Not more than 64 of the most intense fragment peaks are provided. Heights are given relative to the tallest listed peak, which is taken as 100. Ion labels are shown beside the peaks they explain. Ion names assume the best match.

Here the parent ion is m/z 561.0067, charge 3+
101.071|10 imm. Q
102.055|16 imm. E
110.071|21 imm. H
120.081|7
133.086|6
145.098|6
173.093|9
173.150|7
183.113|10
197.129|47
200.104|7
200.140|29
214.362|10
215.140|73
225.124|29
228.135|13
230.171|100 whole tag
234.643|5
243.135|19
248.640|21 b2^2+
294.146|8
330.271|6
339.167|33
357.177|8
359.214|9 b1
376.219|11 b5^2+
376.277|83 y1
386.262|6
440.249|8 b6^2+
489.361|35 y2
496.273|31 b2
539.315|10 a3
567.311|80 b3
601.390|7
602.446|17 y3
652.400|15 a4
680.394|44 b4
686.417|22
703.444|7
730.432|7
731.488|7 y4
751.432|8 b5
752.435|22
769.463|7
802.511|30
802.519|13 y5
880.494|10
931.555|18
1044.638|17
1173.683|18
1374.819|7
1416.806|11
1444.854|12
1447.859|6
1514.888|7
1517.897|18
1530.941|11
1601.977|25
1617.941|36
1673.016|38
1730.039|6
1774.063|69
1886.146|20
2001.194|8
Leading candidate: [TMT6plex]-EHALAQAELLK[TMT6plex]
ID confidence: 99%
Elemental formula: C70[13C]8H131N17[15N]2O21
Error: +0.4 ppm
Protein: Secretory carrier-associated membrane protein 1 (SCAMP1, O15126)
Order not fixed by the main ion series: none

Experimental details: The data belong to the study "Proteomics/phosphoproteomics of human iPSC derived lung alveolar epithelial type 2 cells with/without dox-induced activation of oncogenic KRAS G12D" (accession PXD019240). The sample under study is from Homo sapiens. Sample conditions: strain: iPSC line with NKX2-1 GFP and SFTPC tdTomato reporters; material: iPSC-derived alveolar epithelial type 2 cells; genotype: doxycycline-inducible KRAS G12D in AAVS1; extract: whole proteome; tmt mix: doxycycline vs vehicle. Digestion protease: trypsin. Instrument used: Q Exactive HF-X. Processing: isotope clusters collapsed and converted to charge 1; other peaks left as measured.